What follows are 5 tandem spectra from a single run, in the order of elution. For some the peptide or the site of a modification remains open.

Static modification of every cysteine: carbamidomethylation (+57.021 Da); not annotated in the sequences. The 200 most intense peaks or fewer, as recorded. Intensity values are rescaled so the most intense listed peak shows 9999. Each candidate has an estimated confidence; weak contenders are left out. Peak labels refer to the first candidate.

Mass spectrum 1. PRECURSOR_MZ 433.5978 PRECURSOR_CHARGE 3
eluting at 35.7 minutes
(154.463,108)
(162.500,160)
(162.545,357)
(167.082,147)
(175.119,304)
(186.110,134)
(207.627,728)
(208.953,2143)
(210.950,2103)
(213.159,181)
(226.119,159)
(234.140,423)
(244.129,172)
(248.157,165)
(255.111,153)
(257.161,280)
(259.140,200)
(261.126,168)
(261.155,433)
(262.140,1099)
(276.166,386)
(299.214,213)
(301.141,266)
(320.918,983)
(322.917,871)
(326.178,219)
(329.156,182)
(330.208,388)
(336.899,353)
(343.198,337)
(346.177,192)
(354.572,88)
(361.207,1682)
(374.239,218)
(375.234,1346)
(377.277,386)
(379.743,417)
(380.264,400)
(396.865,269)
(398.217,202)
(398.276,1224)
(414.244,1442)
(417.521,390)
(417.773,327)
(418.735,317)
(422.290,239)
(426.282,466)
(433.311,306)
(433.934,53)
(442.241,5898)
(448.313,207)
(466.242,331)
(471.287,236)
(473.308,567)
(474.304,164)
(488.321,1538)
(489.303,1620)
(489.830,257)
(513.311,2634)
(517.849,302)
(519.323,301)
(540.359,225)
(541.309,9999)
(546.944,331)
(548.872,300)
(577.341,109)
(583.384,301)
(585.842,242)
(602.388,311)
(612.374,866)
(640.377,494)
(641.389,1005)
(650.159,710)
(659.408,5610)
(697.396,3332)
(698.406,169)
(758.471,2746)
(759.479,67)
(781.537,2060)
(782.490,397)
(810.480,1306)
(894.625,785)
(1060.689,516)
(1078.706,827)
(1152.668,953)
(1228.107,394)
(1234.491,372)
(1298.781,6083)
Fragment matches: 262.140 -> y2, 361.207 -> y3, 489.303 -> y4, 602.388 -> y5, 659.408 -> y6, 330.208 -> y6^2+, 758.471 -> y7, 379.743 -> y7^2+, 329.156 -> b3, 442.241 -> b4, 541.309 -> b5, 640.377 -> b6, 697.396 -> b7, 810.480 -> b8, 519.323 -> b10^2+, 1152.668 -> b11, 244.129 -> y2-H2O, 343.198 -> y3-H2O, 471.287 -> y4-H2O, 255.111 -> b2-NH3, 414.244 -> a4, 513.311 -> a5, 782.490 -> a8, 1298.781 -> p, 213.159 -> internal IV, 398.276 -> internal VGIK, 426.282 -> internal RGIV, 759.479 -> y7 M+1
Possible sequences:
#1 DRGIVVGIKVDK - secure, 99%
Bonds covered: 9 of 11

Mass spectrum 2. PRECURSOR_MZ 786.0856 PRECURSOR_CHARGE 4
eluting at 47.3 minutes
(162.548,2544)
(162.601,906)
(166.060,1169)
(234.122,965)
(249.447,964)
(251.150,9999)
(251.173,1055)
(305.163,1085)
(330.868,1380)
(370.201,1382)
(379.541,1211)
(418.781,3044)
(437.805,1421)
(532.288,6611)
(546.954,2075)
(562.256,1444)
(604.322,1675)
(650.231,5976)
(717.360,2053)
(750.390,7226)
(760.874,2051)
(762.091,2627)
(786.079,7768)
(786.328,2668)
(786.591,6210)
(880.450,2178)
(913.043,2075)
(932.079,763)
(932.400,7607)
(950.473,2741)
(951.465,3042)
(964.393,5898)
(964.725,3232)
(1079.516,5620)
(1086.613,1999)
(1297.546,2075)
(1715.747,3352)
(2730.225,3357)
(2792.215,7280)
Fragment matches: 532.288 -> y4, 750.390 -> y6, 950.473 -> y8, 1079.516 -> y9, 717.360 -> y12^2+, 760.874 -> y13^2+, 964.393 -> y24^3+, 251.150 -> b2, 370.201 -> b3-H2O, 964.725 -> y24^3+ M+1
Possible sequences:
#1 LHHYDERS[Phospho]DGESDSPEKEAEFAPYPR - outside chance, 35%
#2 LHHYDERSDGES[Phospho]DSPEKEAEFAPYPR - outside chance, 30%
#3 LHHY[Phospho]DERSDGESDSPEKEAEFAPYPR - outside chance, 15%
#4 LHHYDERSDGESDS[Phospho]PEKEAEFAPYPR - outside chance, 5%

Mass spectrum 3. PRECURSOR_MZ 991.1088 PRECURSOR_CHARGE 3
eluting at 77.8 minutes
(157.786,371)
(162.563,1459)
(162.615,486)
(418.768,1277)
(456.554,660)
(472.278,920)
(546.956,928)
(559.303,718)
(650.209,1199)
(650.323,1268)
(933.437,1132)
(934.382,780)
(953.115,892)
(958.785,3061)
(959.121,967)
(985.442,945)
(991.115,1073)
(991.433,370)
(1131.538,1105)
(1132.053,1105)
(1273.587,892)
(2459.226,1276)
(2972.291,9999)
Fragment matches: 472.278 -> y4, 559.303 -> y5, 933.437 -> y8, 1131.538 -> y21^2+, 1273.587 -> y25-H3PO4^2+, 985.442 -> p-NH3^3+, 991.115 -> p^3+
Possible sequences:
#1 TPEGSAS[Phospho]PVQGQHGATNPELENMSPLDK - outside chance, 35%
#2 T[Phospho]PEGSASPVQGQHGATNPELENMSPLDK - outside chance, 15%
#3 TPEGS[Phospho]ASPVQGQHGATNPELENMSPLDK - outside chance, 10%

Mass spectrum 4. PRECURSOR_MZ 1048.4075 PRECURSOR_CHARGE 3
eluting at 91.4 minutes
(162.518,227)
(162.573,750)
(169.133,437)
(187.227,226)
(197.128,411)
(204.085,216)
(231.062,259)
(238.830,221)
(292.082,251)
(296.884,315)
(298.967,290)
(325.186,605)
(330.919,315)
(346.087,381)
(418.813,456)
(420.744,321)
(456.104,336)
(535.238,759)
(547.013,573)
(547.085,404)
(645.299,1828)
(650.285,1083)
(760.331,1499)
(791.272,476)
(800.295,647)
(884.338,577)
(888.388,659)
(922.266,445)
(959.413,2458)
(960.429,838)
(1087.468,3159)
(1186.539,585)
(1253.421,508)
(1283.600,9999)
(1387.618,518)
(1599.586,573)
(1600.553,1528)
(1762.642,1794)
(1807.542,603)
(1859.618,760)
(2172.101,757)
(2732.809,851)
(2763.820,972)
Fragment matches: 645.299 -> y5, 760.331 -> y6, 888.388 -> y7, 959.413 -> y8, 1087.468 -> y9, 1186.539 -> y10, 1283.600 -> y11, 535.238 -> y9-H2O^2+, 1599.586 -> b13-H3PO4, 800.295 -> b13-H3PO4^2+, 1762.642 -> b14-H3PO4, 169.133 -> internal PV-CO, 197.128 -> internal PV, 231.062 -> internal DD, 325.186 -> internal PVQ, 346.087 -> internal DDD
Possible sequences:
#1 S[Phospho]YTRFEEEDDDDDYPVQAQDGSYYR - favoured, 65%
#2 SYT[Phospho]RFEEEDDDDDYPVQAQDGSYYR - outside chance, 20%

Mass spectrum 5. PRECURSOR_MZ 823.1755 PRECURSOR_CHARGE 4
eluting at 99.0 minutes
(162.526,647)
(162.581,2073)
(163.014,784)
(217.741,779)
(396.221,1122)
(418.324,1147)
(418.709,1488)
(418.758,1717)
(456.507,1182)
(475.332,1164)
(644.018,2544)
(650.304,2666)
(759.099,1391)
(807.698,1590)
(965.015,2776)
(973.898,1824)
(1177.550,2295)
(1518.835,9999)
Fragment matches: 1518.835 -> y14, 965.015 -> y18^2+, 1177.550 -> b11, 396.221 -> b4-H2O
Possible sequences:
#1 NSIVTS[Phospho]PKGNVPSPALEPQTTVIHNPVDGIK - outside chance, 30%
#2 NS[Phospho]IVTSPKGNVPSPALEPQTTVIHNPVDGIK - outside chance, 20%
#3 NSIVTSPKGNVPS[Phospho]PALEPQTTVIHNPVDGIK - outside chance, 10%

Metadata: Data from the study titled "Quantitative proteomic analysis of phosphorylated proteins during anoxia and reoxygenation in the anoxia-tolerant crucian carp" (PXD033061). Organism: Carassius carassius. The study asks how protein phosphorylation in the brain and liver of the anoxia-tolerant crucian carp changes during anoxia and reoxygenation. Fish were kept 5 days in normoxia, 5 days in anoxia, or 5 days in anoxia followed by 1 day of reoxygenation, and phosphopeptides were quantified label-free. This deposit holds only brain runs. Sample details: material: brain; extract: phosphopeptides (TiO2 enrichment). The protease here was trypsin. Tandem mass spectra were obtained on Q Exactive.